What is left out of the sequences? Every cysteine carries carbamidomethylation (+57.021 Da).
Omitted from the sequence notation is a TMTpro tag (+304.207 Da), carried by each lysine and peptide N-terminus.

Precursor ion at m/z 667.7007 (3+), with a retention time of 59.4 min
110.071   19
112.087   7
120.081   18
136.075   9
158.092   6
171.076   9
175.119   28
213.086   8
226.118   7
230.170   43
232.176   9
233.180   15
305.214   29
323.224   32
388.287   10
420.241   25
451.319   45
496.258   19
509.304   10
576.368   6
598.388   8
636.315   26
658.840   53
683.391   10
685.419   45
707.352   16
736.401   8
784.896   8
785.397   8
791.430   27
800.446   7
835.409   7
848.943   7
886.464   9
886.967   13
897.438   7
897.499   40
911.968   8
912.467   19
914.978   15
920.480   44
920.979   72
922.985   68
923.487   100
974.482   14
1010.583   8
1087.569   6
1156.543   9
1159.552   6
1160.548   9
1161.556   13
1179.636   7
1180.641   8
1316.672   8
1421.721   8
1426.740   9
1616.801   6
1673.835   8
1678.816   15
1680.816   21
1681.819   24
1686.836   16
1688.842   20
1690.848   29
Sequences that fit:
* DSEAQRLPDSFK (confidence 99%)
Modifications: only the fixed ones; Molecular formula: C75[13C]14H143N19[15N]4O28; Calculated monoisotopic mass: 2000.0824 Da; Mass error: -1.1 ppm; Matched intensity: 34%; Bonds covered: 10 of 11; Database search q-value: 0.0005; From protein: Stomatin (STOM, P27105); Observed mass: 2000.080 Da; Residues whose order the peaks leave open: S2-E3
Annotation: y(1) 451.319; y(2) 598.388; y(3) 685.419; y(4) 800.446; y(5) 897.499; y(6) 1010.583; y(9)++ 683.391; y(11)++ 791.430; b(1) 420.241; b(3) 636.315; b(4) 707.352; b(5) 835.409; b(6)++ 496.258; b(9) 1316.672; b(9)++ 658.840; b(6)-NH3 974.482; b(7)-NH3 1087.569; immonium R-NH3 112.087; immonium F 120.081; cleaved tag 305.214

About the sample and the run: The material is from Homo sapiens. The protease here was trypsin. Spectra were recorded on Orbitrap Exploris 480 using HCD fragmentation.